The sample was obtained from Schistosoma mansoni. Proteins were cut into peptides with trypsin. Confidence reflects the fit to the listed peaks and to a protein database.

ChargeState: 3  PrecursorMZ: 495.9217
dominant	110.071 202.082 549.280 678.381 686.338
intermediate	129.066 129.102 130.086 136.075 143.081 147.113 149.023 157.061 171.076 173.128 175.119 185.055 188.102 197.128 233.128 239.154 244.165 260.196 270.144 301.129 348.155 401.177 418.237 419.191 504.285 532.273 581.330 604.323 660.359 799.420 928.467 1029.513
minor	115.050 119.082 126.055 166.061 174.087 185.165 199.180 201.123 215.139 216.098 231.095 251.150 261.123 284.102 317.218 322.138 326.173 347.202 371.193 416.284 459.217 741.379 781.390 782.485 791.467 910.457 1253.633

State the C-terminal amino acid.
Arginine, R.

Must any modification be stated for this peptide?
Nope.

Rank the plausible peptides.
NTQLTELHMAATR (almost certain)

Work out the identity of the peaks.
{"imm H": 110.07, "y1": 175.12, "a2": 188.10, "b2": 216.10, "y3": 347.20, "y4": 418.24, "y5": 549.28, "y6": 686.34, "y7": 799.42, "y8-H2O": 910.46, "y8": 928.47, "y9": 1029.51, "y11-NH3": 1253.63}